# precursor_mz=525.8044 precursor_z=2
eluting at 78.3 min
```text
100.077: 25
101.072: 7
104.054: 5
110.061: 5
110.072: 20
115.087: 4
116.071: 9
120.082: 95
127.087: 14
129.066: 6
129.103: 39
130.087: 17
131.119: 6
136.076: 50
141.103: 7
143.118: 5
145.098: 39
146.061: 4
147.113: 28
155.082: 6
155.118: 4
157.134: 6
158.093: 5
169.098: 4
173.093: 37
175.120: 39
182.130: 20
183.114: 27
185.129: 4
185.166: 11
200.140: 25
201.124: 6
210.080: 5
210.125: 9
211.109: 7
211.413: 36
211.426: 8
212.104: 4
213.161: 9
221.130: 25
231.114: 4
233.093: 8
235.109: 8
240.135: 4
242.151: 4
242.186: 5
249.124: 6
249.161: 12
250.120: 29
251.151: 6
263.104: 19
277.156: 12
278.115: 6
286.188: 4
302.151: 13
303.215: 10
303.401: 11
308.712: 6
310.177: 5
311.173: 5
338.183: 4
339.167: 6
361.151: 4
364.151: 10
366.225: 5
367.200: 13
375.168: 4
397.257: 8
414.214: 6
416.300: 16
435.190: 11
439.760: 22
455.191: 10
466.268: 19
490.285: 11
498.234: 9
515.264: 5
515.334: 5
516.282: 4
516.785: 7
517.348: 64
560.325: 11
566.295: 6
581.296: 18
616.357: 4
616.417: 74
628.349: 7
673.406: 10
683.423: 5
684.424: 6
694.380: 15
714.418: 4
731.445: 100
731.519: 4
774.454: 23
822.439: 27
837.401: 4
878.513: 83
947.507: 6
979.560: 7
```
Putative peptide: ATFDVTLKR (prob. 0.99)
Modified residues: none
Chemical formula: C47H79N13O14
Calculated mass: 1049.5869 Da
Bonds covered: 8 of 8
From protein: Aminopeptidase (Dmel\CG31198, Q8IN25)
Species: Drosophila melanogaster
Measured neutral mass: 1049.594 Da
Annotated peaks: 120.08 imm(F), 145.10 a2, 155.08 b2-H2O, 158.09 y1-NH3, 173.09 b2, 175.12 y1, 183.11 internal VT-H2O, 201.12 internal VT, 221.13 internal TF-CO, 231.11 internal TF-H2O, 235.11 internal FD-CO, 242.19 internal LK, 249.12 internal TF, 263.10 internal FD, 286.19 y2-NH3, 302.15 b3-H2O, 303.22 y2, 308.71 y5^2, 364.15 internal TFD, 366.23 y6^2, 416.30 y3, 435.19 b4, 439.76 y7^2, 490.29 y8^2, 517.35 y4, 616.42 y5, 714.42 y6-NH3, 731.45 y6, 878.51 y7, 979.56 y8

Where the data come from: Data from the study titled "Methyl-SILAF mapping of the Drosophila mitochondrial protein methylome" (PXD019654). This sample is of Drosophila melanogaster origin. enzyme=trypsin. MS2 fragmentation method: HCD.